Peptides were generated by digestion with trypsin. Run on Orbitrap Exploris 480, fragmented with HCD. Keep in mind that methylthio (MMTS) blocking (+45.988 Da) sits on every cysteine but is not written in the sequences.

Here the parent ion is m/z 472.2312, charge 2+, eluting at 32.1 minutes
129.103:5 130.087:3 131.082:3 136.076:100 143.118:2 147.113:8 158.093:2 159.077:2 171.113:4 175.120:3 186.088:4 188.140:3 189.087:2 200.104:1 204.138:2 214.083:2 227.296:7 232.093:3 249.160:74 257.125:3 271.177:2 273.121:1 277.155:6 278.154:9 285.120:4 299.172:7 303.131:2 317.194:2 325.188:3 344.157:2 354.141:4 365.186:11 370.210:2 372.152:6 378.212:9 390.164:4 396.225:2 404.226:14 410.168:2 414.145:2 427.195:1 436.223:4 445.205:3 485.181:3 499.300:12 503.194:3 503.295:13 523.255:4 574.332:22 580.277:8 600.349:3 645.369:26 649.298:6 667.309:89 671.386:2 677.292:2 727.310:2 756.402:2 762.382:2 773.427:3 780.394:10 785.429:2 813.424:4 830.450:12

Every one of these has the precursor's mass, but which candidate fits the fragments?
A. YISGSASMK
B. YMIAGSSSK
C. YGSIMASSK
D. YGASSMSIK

(A)

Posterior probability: 0.99
Peak identities: y1-H2O 129.10, y1-NH3 130.09, int(SA-CO) 131.08, immonium Y 136.08, y1 147.11, int(SA) 159.08, int(SGS-H2O) 214.08, int(SGS) 232.09, a2 249.16, b2 277.16, y2 278.15, int(SGSA) 303.13, y3 365.19, y4 436.22, y5 523.26, y6 580.28, y7-H2O 649.30, y7 667.31, y8-H2O 762.38, y8 780.39